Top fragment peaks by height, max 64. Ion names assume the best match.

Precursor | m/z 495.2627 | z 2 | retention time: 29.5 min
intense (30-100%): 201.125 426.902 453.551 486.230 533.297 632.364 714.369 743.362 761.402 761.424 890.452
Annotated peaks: y4 = 533.30; y5 +V = 632.36; y6 +E = 761.40; y7 +E = 890.45; b6 = 714.37; a2 = 201.13
Best hit: VEEVKEEK, probability 99%
Mods: none; Molecular formula: C42H72N10O17; Monoisotopic mass: 988.5077 Da; Precursor error: +3.2 ppm; Intensity explained: 57%; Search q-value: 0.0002; Source protein: Histidine kinase/HSP90-like ATPase domain-containing protein (CHLRE_09g386750v5, A8J1U1); Residues: 239-246; Observed mass: 988.511 Da; Order not fixed by the main ion series: K5-E6, E7-K8

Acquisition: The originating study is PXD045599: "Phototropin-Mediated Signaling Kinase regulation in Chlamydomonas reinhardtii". The sample was taken from Chlamydomonas reinhardtii. The sample was digested using trypsin. The instrument was TripleTOF 5600.